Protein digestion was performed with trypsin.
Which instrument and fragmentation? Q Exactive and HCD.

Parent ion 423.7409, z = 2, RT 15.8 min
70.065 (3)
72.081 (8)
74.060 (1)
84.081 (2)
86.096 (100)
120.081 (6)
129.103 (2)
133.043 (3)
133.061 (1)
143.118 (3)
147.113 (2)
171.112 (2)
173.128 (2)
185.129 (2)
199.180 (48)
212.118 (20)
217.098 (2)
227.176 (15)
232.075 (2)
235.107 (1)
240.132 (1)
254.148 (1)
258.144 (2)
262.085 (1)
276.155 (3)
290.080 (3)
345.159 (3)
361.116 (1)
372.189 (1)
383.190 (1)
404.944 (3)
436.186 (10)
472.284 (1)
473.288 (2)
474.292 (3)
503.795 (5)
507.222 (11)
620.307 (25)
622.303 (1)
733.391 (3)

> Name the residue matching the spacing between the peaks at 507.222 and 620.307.
Difference 113.085, in line with leucine or isoleucine (L/I) (residue mass 113.084).

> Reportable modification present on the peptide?
Yep: carbamidomethylation on C5.

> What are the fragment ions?
147.11: y1+, 276.16: y2+, 436.19: y3+, 507.22: y4+, 620.31: y5+, 733.39: y6+, 227.18: b2+, 129.10: y1-H2O+, 258.14: y2-H2O+, 199.18: a2+, 185.13: internal LA, 232.08: internal AC[Carbamidomethyl], 262.09: internal C[Carbamidomethyl]E-CO, 290.08: internal C[Carbamidomethyl]E, 345.16: internal LAC[Carbamidomethyl], 361.12: internal AC[Carbamidomethyl]E, 84.08: immonium K-NH3, 86.10: immonium L/I, 133.04: immonium C(cam)

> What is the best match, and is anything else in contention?
LLLAC[Carbamidomethyl]EK
Confidence in the match: confident

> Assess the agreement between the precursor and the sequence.
From the calculated m/z, 423.7413, an error of -1.0 ppm follows.

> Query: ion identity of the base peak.
The peak at m/z 86.096 is the ion immonium L/I, which here means the immonium ion of leucine or isoleucine.